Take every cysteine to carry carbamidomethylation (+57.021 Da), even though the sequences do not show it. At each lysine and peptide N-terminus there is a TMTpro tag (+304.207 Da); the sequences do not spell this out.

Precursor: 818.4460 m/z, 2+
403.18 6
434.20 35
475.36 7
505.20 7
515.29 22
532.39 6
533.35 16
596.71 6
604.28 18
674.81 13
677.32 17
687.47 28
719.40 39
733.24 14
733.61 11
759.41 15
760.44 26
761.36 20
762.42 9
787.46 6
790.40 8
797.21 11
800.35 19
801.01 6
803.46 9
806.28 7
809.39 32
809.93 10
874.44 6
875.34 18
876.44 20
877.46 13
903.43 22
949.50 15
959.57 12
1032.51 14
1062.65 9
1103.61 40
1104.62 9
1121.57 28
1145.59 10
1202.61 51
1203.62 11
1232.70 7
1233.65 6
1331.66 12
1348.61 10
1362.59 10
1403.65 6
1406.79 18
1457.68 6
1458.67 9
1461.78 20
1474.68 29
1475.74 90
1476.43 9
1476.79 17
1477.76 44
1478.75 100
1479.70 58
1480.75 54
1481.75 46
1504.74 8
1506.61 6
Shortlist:
1. EVAESELSQALR (confidence 99%)
Calculated mass: 1634.8800 Da | Precursor error: -1.6 ppm | Explained intensity: 33% | Backbone bonds with an ion: 8 of 11 | Protein match: Putative conserved membrane protein (KY5_1308c, A0A291Q4A2) | Observed mass: 1634.877 Da
Assignments: 687.47 is y6, 903.43 is y8, 1032.51 is y9, 1103.61 is y10, 1202.61 is y11, 434.20 is b1, 533.35 is b2, 604.28 is b3, 733.24 is b4, 949.50 is b6, 1062.65 is b7, 1348.61 is b10, 1461.78 is b11, 515.29 is b2-H2O, 1331.66 is b10-NH3, 505.20 is a2, 1121.57 is a8, 809.39 is precursor-H2O²⁺, 1104.62 is y10 13C, 1203.62 is y11 13C

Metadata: The sample comes from Streptomyces formicae. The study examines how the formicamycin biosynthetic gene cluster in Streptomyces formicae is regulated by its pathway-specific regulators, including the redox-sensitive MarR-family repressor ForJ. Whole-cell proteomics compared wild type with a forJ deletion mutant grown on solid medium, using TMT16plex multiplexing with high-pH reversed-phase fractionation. The sample: material: whole-cell biomass; medium: SFM agar; time: 5 days growth. The proteins had been digested by trypsin. The fragmentation method was CID, and the measurements were made on Orbitrap Eclipse. MS2 resolution: low (0.5 m/z tolerance).